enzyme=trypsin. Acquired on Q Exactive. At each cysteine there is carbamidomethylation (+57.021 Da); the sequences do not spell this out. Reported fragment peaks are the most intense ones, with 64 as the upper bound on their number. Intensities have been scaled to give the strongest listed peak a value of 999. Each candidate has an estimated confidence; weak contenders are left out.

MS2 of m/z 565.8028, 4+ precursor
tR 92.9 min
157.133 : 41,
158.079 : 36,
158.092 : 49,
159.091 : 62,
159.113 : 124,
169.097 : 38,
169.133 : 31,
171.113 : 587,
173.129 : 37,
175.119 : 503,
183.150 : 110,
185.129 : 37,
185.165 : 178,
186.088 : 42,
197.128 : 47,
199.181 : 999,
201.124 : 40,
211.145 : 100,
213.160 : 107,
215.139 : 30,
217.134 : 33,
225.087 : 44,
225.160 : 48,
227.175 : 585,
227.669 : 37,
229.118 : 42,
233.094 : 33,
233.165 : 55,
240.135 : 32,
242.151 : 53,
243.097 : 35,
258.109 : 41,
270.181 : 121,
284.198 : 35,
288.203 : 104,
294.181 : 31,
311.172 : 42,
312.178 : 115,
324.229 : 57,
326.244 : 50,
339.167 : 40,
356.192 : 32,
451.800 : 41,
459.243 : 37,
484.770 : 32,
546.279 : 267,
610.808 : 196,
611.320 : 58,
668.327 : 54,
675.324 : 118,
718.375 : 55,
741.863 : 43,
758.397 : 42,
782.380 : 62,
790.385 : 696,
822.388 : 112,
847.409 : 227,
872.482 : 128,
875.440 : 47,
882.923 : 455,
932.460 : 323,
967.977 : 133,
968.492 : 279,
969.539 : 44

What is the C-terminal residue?
Arginine (R)

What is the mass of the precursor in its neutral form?
The neutral mass is 2259.182 Da, from (m/z − 1.00728) × 4.

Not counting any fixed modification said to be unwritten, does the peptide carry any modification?
Negative.

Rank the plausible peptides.
LLVAVANPFDRELFESFHR, probability 99%

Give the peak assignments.
y1-NH3 at 158.092, internal VA at 171.113, y1 at 175.119, internal LV-CO at 185.165, internal AN at 186.088, a2 at 199.181, internal LV at 213.160, b2 at 227.175, internal AVA at 242.151, internal VAV at 270.181, internal LVA at 284.198, y2 at 312.178, b3 at 326.244, internal AVAN at 356.192, y3 at 459.243, y4 at 546.279, y9^2+ at 610.808, y10^2+ at 668.327, y5 at 675.324, y11^2+ at 741.863, y12^2+ at 790.385, y6 at 822.388, y13^2+ at 847.409, y14^2+ at 882.923, y15^2+ at 932.460, y16^2+ at 967.977

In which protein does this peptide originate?
Type II/IV secretion system protein (MXAN_2658, Q1D8Z6), residues 147 to 165.